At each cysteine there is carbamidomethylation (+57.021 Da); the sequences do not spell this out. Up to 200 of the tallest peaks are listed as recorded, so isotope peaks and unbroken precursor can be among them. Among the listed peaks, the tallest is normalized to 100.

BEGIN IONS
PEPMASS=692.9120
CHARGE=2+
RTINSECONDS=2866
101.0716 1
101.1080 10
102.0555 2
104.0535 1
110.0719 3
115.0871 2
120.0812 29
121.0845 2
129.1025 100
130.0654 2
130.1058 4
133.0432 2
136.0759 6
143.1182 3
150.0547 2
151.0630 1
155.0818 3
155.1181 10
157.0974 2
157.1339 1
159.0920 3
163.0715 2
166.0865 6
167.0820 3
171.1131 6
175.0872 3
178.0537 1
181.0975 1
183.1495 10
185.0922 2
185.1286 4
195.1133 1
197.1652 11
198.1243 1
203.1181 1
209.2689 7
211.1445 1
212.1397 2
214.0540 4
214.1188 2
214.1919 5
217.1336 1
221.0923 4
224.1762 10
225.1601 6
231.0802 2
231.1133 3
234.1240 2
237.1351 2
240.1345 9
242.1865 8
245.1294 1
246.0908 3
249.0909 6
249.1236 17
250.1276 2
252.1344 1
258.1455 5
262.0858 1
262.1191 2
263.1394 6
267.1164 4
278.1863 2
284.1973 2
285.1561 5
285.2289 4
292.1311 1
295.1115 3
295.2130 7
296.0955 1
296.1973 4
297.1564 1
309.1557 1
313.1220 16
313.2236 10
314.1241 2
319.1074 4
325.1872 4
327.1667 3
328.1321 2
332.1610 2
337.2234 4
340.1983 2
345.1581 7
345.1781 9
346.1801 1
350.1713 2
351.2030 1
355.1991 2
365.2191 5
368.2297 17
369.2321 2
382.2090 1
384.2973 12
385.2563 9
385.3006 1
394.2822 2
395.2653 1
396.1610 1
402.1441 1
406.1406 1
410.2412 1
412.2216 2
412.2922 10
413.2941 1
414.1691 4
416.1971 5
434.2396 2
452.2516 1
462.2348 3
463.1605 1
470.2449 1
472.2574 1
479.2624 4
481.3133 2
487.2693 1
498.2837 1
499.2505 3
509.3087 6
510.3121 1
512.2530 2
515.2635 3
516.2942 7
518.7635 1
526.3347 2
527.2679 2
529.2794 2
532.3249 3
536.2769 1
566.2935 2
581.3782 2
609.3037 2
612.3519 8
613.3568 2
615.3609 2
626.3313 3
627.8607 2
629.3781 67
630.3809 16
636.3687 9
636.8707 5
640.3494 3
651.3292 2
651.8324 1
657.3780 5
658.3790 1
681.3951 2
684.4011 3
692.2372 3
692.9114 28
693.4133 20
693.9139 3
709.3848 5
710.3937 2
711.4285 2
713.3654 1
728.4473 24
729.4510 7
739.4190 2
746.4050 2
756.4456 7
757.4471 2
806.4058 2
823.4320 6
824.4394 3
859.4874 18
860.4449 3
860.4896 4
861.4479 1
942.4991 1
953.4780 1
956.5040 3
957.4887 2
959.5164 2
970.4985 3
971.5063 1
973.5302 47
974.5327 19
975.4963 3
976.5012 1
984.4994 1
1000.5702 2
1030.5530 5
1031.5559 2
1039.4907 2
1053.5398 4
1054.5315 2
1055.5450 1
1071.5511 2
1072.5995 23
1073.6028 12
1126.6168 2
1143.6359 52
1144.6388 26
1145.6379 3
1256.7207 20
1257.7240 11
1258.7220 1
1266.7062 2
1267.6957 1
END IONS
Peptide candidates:
  KLAVNMVPFPRL 99%
Theoretical neutral mass: 1383.8061 Da
Cleavages seen: 9 of 11
Peptide ends: one end was not made by the enzyme
Fragment matches: y3 385.26; y4 532.32; y5 629.38; y6 728.45; y7 859.49; y8 973.53; y8(2+) 487.27; y9 1072.60; y10 1143.64; y11 1256.72; b2 242.19; b3 313.22; b4 412.29; b5 526.33; b6 657.38; b7 756.45; b9 1000.57; y3-NH3 368.23; y5-NH3 612.35; y8-NH3 956.50; y10-NH3 1126.62; b2-H2O 224.18; b2-NH3 225.16; b3-H2O 295.21; b3-NH3 296.20; b4-H2O 394.28; b4-NH3 395.27; b5-NH3 509.31; b6-NH3 640.35; b7-NH3 739.42; a1 101.11; a2 214.19; a3 285.23; a4 384.30; prec-NH3(2+) 684.40; prec(2+) 692.91; internal-AV-CO 143.12; internal-LA-CO 157.13; internal-AV 171.11; internal-LA 185.13; internal-VN 214.12; internal-PF-CO 217.13; internal-PF 245.13; internal-NM 246.09; internal-LAV 284.20; internal-AVN 285.16; internal-VNM 345.16; internal-AVNM 416.20; internal-PFPR 498.28; Imm-M 104.05; Imm-F 120.08; Imm-F 13C 121.08; y3-NH3 13C 369.23; a4 13C 385.30; b4 13C 413.29; b5-NH3 13C 510.31; y5-NH3 13C 613.36; y5 13C 630.38; b6 13C 658.38; prec(2+) 13C 693.41; prec(2+) 13C2 693.91; y6 13C 729.45; b7 13C 757.45; y7 13C 860.49; y8 13C 974.53; y9 13C 1073.60; y10 13C 1144.64; y10 13C2 1145.64; y11 13C 1257.72; y11 13C2 1258.72

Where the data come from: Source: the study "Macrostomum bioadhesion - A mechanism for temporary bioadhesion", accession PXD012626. The sample analysed here came from Macrostomum lignano. Experimental condition: strain: DV1; material: tail tissue; extract: deglycosylated. Peptides were generated by digestion with Lys-N. Acquisition details: instrument Q Exactive, fragmentation HCD.